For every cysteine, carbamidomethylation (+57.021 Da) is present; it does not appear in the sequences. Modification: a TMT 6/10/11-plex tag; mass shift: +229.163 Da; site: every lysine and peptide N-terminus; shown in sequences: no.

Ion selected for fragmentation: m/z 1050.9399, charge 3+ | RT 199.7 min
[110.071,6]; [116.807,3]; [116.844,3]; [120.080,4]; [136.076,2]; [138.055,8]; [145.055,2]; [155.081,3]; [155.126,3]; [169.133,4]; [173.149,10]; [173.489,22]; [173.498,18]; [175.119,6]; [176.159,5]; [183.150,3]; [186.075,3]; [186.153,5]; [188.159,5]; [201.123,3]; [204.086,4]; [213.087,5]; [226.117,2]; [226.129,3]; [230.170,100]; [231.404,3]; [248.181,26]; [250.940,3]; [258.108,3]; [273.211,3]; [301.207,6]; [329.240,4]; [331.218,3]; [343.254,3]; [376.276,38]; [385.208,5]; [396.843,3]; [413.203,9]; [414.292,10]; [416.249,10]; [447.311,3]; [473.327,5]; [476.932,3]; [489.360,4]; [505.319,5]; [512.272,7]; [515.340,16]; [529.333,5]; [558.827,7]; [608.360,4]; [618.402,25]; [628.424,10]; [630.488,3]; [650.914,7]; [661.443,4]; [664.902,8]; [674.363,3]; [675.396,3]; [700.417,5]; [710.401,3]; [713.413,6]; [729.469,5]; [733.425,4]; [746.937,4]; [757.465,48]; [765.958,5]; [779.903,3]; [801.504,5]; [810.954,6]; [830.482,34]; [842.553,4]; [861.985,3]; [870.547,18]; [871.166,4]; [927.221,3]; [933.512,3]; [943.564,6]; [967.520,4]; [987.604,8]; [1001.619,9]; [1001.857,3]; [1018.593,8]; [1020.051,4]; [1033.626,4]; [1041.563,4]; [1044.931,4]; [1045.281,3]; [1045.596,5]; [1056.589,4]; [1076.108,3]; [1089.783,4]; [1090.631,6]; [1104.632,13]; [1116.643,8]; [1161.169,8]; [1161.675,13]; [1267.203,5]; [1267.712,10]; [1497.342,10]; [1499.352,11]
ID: WLKDDVLYETEKLPDLEK, secure, 99%
Modifications: only the fixed ones
Calculated monoisotopic mass: 3149.8035 Da
Share of listed intensity explained: 42%
Bonds covered: 14 of 17
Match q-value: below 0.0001
Neutral mass: 3149.798 Da
Stretches of unproven order: K3-D4, Y8-E9, T10-E11
What each peak is: 136.076 imm. Y | 230.170 tag ion | 376.276 y1 | 416.249 b1 | 505.319 y2 | 529.333 b2 | 558.827 b5^2 | 608.360 b6^2 | 618.402 y3 | 650.914 y7^2 | 664.902 b7^2 | 733.425 y4 | 765.958 y9^2 | 810.954 b9^2 | 830.482 y5 | 943.564 y6 | 1001.619 b4 | 1044.931 precursor-H2O^3 | 1104.632 b12^2 | 1116.643 b5 | 1161.169 b13^2 | 1161.675 b13^2 iso1 | 1267.203 b15^2 | 1267.712 b15^2 iso1

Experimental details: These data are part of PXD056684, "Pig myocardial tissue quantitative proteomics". Origin (species): Sus scrofa domesticus. Sample details: strain: Large White; material: myocardial tissue. The sample was digested using trypsin. For these measurements the instrument was Orbitrap Fusion and fragmentation was done by HCD.